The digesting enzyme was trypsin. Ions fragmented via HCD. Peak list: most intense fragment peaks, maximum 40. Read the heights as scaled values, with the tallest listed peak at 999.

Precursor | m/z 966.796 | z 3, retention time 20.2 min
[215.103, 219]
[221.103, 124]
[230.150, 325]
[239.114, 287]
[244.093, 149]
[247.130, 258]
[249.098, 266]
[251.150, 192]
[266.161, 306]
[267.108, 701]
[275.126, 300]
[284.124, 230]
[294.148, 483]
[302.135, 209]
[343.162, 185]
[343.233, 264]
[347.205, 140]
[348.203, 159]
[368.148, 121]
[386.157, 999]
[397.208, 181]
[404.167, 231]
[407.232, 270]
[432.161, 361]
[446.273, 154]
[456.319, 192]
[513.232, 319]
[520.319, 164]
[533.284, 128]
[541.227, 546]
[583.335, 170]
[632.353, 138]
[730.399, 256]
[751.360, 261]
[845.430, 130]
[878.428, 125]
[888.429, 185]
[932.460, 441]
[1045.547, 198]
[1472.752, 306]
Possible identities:
#1 HEHHPLHGQVMDEQTM[Oxidation]VQDILLM[Oxidation]K, probability 60%
#2 HEHHPLHGQVM[Oxidation]DEQTMVQDILLM[Oxidation]K, probability 30%
The site of the modification is ambiguous.
Fragment ions, assuming the first: y2 +M[Oxidation]K 294.148 | y3 +L 407.232 | y4 +L 520.319 | b2 +HE 267.108 | b3 +H 404.167 | b4 +H 541.227 | b6 +PL 751.360 | b7 +H 888.429 | y2-CH4SO 230.150 | y3-CH4SO 343.233 | y4-CH4SO 456.319 | b2-H2O 249.098 | b3-H2O 386.157 | a2 239.114 | a4 513.232 | int QD 244.093 | int HH-CO 247.130 | int LH 251.150 | int HH 275.126 | int VQD 343.162 | int HPL 348.203 | int PLHGQ 533.284 | int PLHGQV 632.353